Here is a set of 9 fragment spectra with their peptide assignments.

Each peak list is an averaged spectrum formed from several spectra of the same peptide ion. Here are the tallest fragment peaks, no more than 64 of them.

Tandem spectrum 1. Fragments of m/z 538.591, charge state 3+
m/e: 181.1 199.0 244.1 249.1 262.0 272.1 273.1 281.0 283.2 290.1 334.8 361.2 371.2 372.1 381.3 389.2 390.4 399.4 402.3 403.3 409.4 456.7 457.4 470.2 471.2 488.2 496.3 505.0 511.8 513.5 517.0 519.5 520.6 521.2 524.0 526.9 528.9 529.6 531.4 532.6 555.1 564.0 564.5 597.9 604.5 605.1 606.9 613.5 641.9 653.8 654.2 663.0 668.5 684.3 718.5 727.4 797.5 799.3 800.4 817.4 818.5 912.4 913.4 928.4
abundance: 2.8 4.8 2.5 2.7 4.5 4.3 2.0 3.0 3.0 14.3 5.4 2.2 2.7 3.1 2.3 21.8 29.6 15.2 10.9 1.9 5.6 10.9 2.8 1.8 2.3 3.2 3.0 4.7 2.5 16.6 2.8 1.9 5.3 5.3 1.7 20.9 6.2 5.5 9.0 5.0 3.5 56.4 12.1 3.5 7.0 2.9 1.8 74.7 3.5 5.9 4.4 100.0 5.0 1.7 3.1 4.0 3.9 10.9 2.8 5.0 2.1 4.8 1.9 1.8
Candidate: C(cam)EVVTLDEHEGGLR
P(correct): 99%
Chemical formula: C66H108N20O25S; Monoisotopic mass: 1612.7515 Da; From protein: Pentafunctional AROM polypeptide (aro1, Q9P7R0)
Assigned peaks: 402.3 y(4), 531.4 y(5), 668.5 y(6), 797.5 y(7), 399.4 y(7)^2, 912.4 y(8), 456.7 y(8)^2, 513.5 y(9)^2, 564.0 y(10)^2, 613.5 y(11)^2, 663.0 y(12)^2, 727.4 y(13)^2, 290.1 b(2), 389.2 b(3), 488.2 b(4), 817.4 b(7), 390.4 y(7)-H2O^2, 272.1 b(2)-H2O, 371.2 b(3)-H2O, 361.2 a(3), 403.3 y(4) 13C, 818.5 b(7) 13C, 913.4 y(8) 13C

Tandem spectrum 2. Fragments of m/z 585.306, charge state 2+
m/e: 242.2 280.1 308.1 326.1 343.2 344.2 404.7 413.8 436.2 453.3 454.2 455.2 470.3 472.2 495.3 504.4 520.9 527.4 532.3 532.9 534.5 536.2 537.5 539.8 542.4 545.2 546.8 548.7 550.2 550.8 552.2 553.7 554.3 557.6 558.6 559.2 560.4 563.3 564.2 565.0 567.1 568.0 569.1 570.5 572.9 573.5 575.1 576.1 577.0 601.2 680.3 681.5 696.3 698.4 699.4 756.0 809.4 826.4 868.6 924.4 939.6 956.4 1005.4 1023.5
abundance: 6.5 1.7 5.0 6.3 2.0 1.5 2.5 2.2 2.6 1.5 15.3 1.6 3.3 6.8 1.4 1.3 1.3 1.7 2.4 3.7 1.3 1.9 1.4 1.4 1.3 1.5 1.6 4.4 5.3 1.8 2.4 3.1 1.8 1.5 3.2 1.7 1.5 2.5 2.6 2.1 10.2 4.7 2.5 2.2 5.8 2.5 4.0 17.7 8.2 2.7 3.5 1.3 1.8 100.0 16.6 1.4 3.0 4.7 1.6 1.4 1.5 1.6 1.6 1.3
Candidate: ETIQPPEEVK
P(correct): 99%
Chemical formula: C51H84N12O19; Monoisotopic mass: 1168.5976 Da; From protein: Cytochrome b-c1 complex subunit 6 (qcr6, O42932)
Assigned peaks: 601.2 y(5), 698.4 y(6), 826.4 y(7), 413.8 y(7)^2, 470.3 y(8)^2, 472.2 b(4), 680.3 y(6)-H2O, 809.4 y(7)-NH3, 326.1 b(3)-H2O, 454.2 b(4)-H2O, 552.2 b(5)-NH3, 576.1 p-H2O^2, 699.4 y(6) 13C

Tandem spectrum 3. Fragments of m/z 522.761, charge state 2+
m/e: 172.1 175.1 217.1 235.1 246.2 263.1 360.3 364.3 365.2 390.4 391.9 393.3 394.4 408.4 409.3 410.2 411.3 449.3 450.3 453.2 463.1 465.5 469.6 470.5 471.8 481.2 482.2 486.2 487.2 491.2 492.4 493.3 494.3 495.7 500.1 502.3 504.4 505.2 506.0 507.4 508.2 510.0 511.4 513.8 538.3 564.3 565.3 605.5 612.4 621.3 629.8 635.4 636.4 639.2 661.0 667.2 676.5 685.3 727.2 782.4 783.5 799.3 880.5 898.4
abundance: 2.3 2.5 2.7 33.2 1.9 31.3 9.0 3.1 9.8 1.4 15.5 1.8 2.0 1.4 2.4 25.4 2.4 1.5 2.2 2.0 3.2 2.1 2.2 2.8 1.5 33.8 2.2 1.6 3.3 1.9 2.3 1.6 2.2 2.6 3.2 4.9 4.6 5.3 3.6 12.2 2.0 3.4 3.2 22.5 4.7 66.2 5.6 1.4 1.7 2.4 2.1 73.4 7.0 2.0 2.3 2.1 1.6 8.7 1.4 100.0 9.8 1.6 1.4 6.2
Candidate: DFFAGFNVK
P(correct): 99%
Chemical formula: C51H69N11O13; Monoisotopic mass: 1043.5076 Da; From protein: Probable mannosyl-oligosaccharide glucosidase (SPAC6G10.09, O14255)
Assigned peaks: 246.2 y(2), 360.3 y(3), 507.4 y(4), 564.3 y(5), 635.4 y(6), 782.4 y(7), 391.9 y(7)^2, 263.1 b(2), 410.2 b(3), 481.2 b(4), 538.3 b(5), 685.3 b(6), 799.3 b(7), 898.4 b(8), 463.1 b(4)-H2O, 667.2 b(6)-H2O, 235.1 a(2), 513.8 p-H2O^2, 411.3 b(3) 13C, 482.2 b(4) 13C, 508.2 y(4) 13C, 565.3 y(5) 13C, 636.4 y(6) 13C, 783.5 y(7) 13C

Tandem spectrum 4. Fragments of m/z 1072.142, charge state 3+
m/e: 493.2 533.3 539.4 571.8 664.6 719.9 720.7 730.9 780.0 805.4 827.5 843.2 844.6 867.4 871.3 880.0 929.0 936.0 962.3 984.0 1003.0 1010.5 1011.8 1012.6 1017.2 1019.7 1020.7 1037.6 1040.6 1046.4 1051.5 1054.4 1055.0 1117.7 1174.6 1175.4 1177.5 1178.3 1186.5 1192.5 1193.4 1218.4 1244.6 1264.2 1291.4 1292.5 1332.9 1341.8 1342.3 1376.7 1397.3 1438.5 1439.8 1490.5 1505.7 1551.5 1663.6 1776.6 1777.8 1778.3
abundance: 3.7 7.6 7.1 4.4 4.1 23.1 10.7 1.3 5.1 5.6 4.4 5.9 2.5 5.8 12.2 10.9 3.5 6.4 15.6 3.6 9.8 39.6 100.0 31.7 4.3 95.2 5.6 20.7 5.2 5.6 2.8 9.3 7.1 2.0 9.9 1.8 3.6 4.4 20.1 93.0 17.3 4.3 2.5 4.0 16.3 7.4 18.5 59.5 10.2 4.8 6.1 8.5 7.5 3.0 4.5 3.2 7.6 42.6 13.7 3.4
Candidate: GIAYQPNVDDSDTEGTLFVDPLSDGDAC(cam)SR
P(correct): 90%
Chemical formula: C134H204N36O54S; Monoisotopic mass: 3213.4044 Da; From protein: 1,3-beta-glucanosyltransferase gas1 (gas1, Q9P378)
Assigned peaks: 493.2 y(4), 780.0 y(7), 867.4 y(8), 539.4 y(10)^2, 1192.5 y(11), 1291.4 y(12), 1438.5 y(13), 719.9 y(13)^2, 1551.5 y(14), 1186.5 y(22)^2, 1341.8 y(25)^2, 533.3 b(5), 843.2 b(8), 1505.7 b(14), 1663.6 b(16), 1776.6 b(17), 1011.8 b(19)^2, 1174.6 b(22)^2, 1177.5 y(22)-H2O^2, 880.0 b(17)-H2O^2, 1003.0 b(19)-H2O^2, 962.3 b(18)^2 or y(9)-H2O, 1332.9 y(25)-H2O^2 or y(25)-NH3^2, 1193.4 y(11) 13C, 1292.5 y(12) 13C

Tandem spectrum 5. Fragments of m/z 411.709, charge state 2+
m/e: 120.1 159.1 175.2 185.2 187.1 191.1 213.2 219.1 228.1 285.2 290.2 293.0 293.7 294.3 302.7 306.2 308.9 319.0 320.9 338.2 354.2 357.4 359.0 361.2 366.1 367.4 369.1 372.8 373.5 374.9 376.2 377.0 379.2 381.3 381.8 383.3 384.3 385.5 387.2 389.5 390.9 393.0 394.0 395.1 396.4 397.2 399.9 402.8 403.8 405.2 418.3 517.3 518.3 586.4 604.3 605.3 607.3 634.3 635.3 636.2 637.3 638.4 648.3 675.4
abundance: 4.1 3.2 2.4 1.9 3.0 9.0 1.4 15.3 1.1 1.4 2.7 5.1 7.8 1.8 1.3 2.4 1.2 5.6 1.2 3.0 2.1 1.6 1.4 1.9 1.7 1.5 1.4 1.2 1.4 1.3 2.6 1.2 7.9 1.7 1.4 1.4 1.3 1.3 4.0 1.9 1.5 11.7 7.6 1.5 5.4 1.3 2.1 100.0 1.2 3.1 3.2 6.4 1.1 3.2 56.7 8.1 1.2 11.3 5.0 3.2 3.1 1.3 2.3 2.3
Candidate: FASVQDR
P(correct): 99%
Chemical formula: C35H55N11O12; Monoisotopic mass: 821.4032 Da
Assigned peaks: 175.2 y(1), 290.2 y(2), 418.3 y(3), 517.3 y(4), 604.3 y(5), 675.4 y(6), 338.2 y(6)^2, 219.1 b(2), 306.2 b(3), 405.2 b(4), 648.3 b(6), 387.2 b(4)-H2O, 191.1 a(2), 402.8 p-H2O^2, 518.3 y(4) 13C, 605.3 y(5) 13C

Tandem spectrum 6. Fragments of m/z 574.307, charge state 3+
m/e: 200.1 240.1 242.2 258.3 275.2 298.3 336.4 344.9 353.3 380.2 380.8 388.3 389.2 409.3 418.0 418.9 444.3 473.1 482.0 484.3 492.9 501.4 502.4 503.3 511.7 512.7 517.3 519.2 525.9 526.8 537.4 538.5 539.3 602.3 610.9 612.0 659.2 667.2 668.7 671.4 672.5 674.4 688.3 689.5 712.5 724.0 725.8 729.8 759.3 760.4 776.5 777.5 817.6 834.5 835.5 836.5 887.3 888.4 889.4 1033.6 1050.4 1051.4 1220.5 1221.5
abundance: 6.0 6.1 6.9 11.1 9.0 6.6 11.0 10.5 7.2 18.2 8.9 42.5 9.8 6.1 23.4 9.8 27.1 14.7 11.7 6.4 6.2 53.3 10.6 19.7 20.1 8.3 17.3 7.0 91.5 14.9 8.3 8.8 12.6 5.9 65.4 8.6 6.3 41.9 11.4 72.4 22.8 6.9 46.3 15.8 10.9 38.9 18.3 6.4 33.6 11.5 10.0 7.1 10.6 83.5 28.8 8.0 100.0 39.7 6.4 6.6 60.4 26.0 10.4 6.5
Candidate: FPEWQAQYVALLQK
P(correct): 99%
Chemical formula: C83H121N19O21; Monoisotopic mass: 1719.8984 Da; From protein: Putative leucine--tRNA ligase, cytoplasmic (lrs1, Q10490)
Assigned peaks: 275.2 y(2), 388.3 y(3), 501.4 y(4), 671.4 y(6), 336.4 y(6)^2, 834.5 y(7), 418.0 y(7)^2, 482.0 y(8)^2, 1033.6 y(9), 517.3 y(9)^2, 674.4 y(11)^2, 688.3 b(5), 759.3 b(6), 380.2 b(6)^2, 887.3 b(7), 444.3 b(7)^2, 1050.4 b(8), 525.9 b(8)^2, 1220.5 b(10), 610.9 b(10)^2, 667.2 b(11)^2, 724.0 b(12)^2, 484.3 y(4)-NH3, 729.8 y(12)-H2O^2, 389.2 y(3) 13C, 502.4 y(4) 13C, 672.5 y(6) 13C, 760.4 b(6) 13C, 835.5 y(7) 13C, 888.4 b(7) 13C, 1051.4 b(8) 13C, 1221.5 b(10) 13C

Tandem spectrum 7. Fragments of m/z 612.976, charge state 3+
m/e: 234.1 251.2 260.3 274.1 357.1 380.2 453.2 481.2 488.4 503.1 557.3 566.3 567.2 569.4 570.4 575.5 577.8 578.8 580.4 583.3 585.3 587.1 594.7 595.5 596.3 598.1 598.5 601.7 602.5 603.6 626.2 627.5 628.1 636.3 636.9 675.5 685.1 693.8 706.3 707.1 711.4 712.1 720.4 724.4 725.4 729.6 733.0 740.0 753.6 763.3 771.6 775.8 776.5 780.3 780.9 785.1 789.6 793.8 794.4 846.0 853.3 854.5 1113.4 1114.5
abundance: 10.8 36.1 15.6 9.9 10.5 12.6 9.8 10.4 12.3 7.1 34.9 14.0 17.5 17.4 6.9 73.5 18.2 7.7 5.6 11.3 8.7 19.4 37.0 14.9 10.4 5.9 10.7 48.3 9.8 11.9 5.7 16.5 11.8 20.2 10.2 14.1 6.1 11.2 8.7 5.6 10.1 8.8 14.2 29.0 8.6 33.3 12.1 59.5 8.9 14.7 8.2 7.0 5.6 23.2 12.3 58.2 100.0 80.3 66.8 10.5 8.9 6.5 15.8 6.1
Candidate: IHEADGTPYEHVVELK
P(correct): 99%
Chemical formula: C82H125N21O27; Monoisotopic mass: 1835.9054 Da; From protein: Transcription initiation factor TFIID subunit 2 (taf2, P87121)
Assigned peaks: 260.3 y(2), 488.4 y(4), 587.1 y(5), 853.3 y(7), 636.3 y(11)^2, 693.8 y(12)^2, 729.6 y(13)^2, 793.8 y(14)^2, 575.5 y(15)^3, 251.2 b(2), 380.2 b(3), 566.3 b(5), 626.2 b(11)^2, 675.5 b(12)^2, 789.6 b(14)^2, 846.0 b(15)^2, 780.3 b(14)-H2O^2, 557.3 y(9)^2 or b(10)^2, 569.4 y(5)-H2O or y(15)-H2O^3, 706.3 b(7)-H2O or y(6)-H2O, 724.4 y(6) or b(7), 1113.4 b(10) or y(9)

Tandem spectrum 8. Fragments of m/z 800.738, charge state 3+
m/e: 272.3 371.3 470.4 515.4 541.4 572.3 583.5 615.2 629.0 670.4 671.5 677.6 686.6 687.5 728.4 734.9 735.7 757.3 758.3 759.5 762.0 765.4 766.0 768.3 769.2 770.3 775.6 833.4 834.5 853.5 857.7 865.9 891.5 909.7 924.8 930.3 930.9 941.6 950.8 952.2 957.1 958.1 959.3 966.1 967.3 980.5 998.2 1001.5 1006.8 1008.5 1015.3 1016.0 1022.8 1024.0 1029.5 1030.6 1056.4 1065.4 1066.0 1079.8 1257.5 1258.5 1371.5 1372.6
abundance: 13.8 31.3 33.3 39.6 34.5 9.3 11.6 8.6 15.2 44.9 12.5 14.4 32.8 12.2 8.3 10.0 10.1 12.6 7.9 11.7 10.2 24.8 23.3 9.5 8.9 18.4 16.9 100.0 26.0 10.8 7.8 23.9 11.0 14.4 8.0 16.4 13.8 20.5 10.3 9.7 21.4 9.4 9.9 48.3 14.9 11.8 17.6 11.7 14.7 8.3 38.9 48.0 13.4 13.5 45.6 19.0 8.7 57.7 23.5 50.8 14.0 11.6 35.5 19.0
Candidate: IEYITAQHDWNPVYEAVVPR
P(correct): 99%
Chemical formula: C111H162N28O32; Monoisotopic mass: 2399.1910 Da; From protein: Triacylglycerol lipase ptl2 (ptl2, O14115)
Assigned peaks: 272.3 y(2), 371.3 y(3), 470.4 y(4), 541.4 y(5), 670.4 y(6), 833.4 y(7), 1029.5 y(9), 515.4 y(9)^2, 572.3 y(10)^2, 941.6 y(16)^2, 998.2 y(17)^2, 1079.8 y(18)^2, 1257.5 b(10), 1371.5 b(11), 686.6 b(11)^2, 734.9 b(12)^2, 865.9 b(14)^2, 930.3 b(15)^2, 966.1 b(16)^2, 1015.3 b(17)^2, 1065.4 b(18)^2, 775.6 b(13)-H2O^2, 957.1 b(16)-H2O^2, 671.5 y(6) 13C, 834.5 y(7) 13C, 1030.6 y(9) 13C, 1258.5 b(10) 13C, 1372.6 b(11) 13C

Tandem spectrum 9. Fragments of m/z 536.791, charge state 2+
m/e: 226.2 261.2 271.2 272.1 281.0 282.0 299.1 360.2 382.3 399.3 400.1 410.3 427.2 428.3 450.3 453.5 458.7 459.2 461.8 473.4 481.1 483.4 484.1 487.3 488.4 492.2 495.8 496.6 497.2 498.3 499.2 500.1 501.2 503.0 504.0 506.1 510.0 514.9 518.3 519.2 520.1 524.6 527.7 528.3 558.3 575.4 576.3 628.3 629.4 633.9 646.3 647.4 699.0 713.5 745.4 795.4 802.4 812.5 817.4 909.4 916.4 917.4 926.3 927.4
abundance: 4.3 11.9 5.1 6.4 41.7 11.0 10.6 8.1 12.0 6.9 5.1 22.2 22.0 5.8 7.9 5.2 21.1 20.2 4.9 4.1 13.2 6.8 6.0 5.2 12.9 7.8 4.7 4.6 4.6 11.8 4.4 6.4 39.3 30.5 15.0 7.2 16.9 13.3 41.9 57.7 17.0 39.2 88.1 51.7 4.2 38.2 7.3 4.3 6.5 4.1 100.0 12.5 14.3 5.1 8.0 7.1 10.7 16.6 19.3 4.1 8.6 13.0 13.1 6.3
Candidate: GVNGVASQVNK
P(correct): 99%
Chemical formula: C44H77N15O16; Monoisotopic mass: 1071.5673 Da; From protein: Bouquet formation protein 4 (bqt4, O60158)
Assigned peaks: 261.2 y(2), 360.2 y(3), 488.4 y(4), 575.4 y(5), 646.3 y(6), 745.4 y(7), 802.4 y(8), 916.4 y(9), 458.7 y(9)^2, 271.2 b(3), 427.2 b(5), 498.3 b(6), 713.5 b(8), 812.5 b(9), 926.3 b(10), 558.3 y(5)-NH3, 628.3 y(6)-H2O, 629.4 y(6)-NH3, 410.3 b(5)-NH3, 795.4 b(9)-NH3, 909.4 b(10)-NH3, 399.3 a(5), 527.7 p-H2O^2, 428.3 b(5) 13C, 499.2 b(6) 13C, 576.3 y(5) 13C, 647.4 y(6) 13C, 927.4 b(10) 13C

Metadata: The sample under study is from Schizosaccharomyces pombe. Note that fragmentation was by CID. The fragment scans are low resolution (about ±0.5 m/z).